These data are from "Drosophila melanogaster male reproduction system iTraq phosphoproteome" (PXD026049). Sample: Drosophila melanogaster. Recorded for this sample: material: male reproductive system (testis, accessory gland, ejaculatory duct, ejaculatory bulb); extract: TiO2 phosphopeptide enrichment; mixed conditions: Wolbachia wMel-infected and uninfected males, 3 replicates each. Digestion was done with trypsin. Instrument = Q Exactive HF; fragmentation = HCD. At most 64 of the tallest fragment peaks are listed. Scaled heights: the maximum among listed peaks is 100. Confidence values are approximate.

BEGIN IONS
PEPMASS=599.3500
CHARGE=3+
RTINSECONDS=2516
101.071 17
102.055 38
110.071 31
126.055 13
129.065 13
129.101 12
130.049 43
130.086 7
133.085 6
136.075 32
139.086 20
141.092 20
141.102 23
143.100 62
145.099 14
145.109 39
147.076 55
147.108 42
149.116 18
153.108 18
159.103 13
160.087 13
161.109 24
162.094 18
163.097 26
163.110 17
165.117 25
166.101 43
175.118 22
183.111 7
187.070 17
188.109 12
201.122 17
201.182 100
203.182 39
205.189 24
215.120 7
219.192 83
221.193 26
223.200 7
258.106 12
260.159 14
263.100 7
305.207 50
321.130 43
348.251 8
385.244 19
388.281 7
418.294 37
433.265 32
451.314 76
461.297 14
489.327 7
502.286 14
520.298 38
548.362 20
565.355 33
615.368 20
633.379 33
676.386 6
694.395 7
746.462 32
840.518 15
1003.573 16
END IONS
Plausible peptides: {"[iTRAQ8plex]-QSIIAGEVENK[iTRAQ8plex]": "high"}
PTMs: an iTRAQ 8-plex tag on the N-terminus and an iTRAQ 8-plex tag on K11 | Formula: C64[13C]14H134N20[15N]2O25 | Precursor error: -1.1 ppm | Matched intensity: 24% | Backbone bonds with an ion: 7 of 10 | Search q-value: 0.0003 | Observed mass: 1795.028 Da | Stretches of unproven order: A5-V8
Annotated peaks: 451.314 is y1+ | 305.207 is tag ion | 520.298 is b2+ | 102.055 is imm(E) | 633.379 is b3+ | 565.355 is y2+ | 433.265 is b1+ | 746.462 is b4+ | 615.368 is b3-H2O+ | 101.071 is imm(Q) | 502.286 is b2-H2O+ | 694.395 is y3+ | 676.386 is y3-H2O+